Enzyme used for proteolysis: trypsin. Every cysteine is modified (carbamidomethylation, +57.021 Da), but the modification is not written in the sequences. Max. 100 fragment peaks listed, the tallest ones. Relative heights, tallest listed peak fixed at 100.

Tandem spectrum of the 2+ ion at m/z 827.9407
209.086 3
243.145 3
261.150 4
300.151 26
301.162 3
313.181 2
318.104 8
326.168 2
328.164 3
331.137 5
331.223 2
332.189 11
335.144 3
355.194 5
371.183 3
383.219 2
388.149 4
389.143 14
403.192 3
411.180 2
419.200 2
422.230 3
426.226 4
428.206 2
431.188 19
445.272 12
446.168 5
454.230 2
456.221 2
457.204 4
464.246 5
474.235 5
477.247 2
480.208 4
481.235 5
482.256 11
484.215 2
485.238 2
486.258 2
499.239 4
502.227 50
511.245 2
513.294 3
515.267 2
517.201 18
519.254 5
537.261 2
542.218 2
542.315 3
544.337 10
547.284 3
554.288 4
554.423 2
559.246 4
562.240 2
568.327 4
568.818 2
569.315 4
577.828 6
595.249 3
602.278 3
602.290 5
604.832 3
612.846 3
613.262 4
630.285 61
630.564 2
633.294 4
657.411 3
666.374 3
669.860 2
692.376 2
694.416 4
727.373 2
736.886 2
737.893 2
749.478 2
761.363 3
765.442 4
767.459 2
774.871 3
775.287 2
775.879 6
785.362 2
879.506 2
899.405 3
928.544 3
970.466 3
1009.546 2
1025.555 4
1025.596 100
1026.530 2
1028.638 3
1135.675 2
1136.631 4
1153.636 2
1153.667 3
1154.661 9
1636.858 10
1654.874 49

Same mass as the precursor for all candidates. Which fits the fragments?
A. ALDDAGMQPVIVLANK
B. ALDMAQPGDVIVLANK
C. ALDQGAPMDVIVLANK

B - ALDMAQPGDVIVLANK.

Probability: 0.99
Marked peaks: 261.150 y2 +NK | 332.189 y3 +A | 445.272 y4 +L | 544.337 y5 +V | 657.411 y6 +I | 928.544 y9 +GDV | 1025.596 y10 +P | 513.294 y10^2+ | 1153.667 y11 +Q | 612.846 y12^2+ +A | 300.151 b3 +ALD | 431.188 b4 +M | 502.227 b5 +A | 630.285 b6 +Q | 899.405 b9 +PGD | 243.145 y2-H2O | 1136.631 y11-NH3 | 568.327 y11-H2O^2+ | 568.818 y11-NH3^2+ | 669.860 y13-NH3^2+ | 727.373 y14-NH3^2+ | 484.215 b5-H2O | 613.262 b6-NH3 | 474.235 a5 | 602.290 a6 | 1654.874 prec | 446.168 internal DMAQ | 482.256 internal PGDVI